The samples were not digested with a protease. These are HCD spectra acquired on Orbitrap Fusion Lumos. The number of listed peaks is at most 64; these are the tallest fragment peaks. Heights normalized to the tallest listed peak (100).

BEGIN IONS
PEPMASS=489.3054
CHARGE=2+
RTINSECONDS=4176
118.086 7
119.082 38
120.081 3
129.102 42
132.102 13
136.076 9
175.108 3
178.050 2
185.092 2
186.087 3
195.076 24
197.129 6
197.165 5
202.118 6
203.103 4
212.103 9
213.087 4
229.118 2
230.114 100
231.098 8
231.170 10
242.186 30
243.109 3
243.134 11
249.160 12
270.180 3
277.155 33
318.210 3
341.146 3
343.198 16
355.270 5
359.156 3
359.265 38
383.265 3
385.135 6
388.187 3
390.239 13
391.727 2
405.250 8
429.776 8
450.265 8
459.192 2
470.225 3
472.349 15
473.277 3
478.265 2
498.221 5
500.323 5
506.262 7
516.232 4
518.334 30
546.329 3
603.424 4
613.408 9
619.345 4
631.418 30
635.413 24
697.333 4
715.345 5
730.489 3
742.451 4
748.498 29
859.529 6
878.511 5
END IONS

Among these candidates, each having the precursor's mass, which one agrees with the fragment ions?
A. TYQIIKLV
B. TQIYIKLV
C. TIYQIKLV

TQIYIKLV, labeled B.

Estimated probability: 99%
Assigned peaks:
y1 +V	118.086
y2 +L	231.170
y3 +K	359.265
y4 +I	472.349
y5 +Y	635.413
y5^2+	318.210
y6 +I	748.498
b2 +TQ	230.114
b3 +I	343.198
b4 +Y	506.262
b5 +I	619.345
y7-17	859.529
b2-18	212.103
b2-17	213.087
a2	202.118
a4	478.265
int(IKL)	355.270
int(IYI)	390.239
int(YIK)	405.250
int(IYIK)	518.334
Y immonium	136.076